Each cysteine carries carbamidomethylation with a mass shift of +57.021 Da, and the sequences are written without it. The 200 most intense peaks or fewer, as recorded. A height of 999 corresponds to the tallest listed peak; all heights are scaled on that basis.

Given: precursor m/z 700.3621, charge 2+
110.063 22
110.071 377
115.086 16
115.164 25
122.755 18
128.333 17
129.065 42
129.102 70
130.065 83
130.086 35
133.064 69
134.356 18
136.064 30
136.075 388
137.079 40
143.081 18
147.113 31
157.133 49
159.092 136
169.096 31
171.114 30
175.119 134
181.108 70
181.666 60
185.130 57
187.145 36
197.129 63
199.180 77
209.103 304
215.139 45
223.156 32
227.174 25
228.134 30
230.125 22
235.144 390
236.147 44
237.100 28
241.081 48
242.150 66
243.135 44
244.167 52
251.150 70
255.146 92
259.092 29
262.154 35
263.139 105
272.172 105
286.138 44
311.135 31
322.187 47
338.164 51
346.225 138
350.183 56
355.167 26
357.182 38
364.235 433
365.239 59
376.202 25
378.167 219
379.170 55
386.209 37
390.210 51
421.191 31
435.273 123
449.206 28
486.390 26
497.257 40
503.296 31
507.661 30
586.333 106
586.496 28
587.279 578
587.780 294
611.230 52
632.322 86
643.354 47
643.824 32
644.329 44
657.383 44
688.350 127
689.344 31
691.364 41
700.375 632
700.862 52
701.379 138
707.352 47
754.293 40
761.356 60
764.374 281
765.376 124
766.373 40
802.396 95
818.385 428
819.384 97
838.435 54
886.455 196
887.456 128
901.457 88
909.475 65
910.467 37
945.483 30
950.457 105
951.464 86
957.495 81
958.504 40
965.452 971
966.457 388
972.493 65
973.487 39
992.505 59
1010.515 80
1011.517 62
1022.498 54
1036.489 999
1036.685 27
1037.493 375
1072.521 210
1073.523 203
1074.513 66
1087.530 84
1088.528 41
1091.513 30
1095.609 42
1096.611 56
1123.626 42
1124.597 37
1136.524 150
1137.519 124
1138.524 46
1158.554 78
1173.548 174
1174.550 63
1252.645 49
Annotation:
| m/z | ion |
|---|---|
| 175.119 | y1 +R |
| 272.172 | y2 +P |
| 632.322 | y5 +CTV |
| 761.356 | y6 +E |
| 818.385 | y7 +G |
| 965.452 | y8 +F |
| 1036.489 | y9 +A |
| 1173.548 | y10 +H |
| 587.279 | y10++ |
| 643.824 | y11++ +L |
| 227.174 | b2 +LL |
| 364.235 | b3 +H |
| 435.273 | b4 +A |
| 255.146 | y2-NH3 |
| 346.225 | b3-H2O |
| 199.180 | a2 |
| 691.364 | prec-H2O++ |
| 181.108 | internal-HA-CO |
| 197.129 | internal-VP |
| 209.103 | internal-HA |
| 223.156 | internal-LH-CO |
| 251.150 | internal-LH |
| 322.187 | internal-LHA |
| 110.071 | immonium H |
| 365.239 | b3 M+1 |
| 587.780 | y10++ M+1 |
| 644.329 | y11++ M+1 |
| 819.384 | y7 M+1 |
| 966.457 | y8 M+1 |
| 1037.493 | y9 M+1 |
| 1174.550 | y10 M+1 |
Leading candidate: LLHAFGECTVPR
Probability: 0.99
Other contenders: none close
Modified residues: only the fixed ones
Chemical formula: C62H98N18O17S
Monoisotopic mass: 1398.7078 Da
Mass error: +1.3 ppm
Explained intensity: 47%
Backbone bonds with an ion: 9 of 11
Protein match: Biotin-dependent acetyl-/propionyl-coenzyme A carboxylase beta6 subunit (accD6, P9WQH5)
Position in protein: 344-355
Neutral mass: 1398.710 Da
Likely interfering peptide: YVDAWGGM[+15.9949]IQSR (2+), giving b2 263.139, b3 378.167, y3 390.210, b4 449.206, y4 503.296, y6 707.352, y7 764.374, y8 950.457, y10 1136.524

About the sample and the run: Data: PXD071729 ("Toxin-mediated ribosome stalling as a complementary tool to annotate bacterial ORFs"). The analysed material came from Mycobacterium tuberculosis H37Rv. Digested with trypsin. Note that the instrument was Orbitrap Eclipse.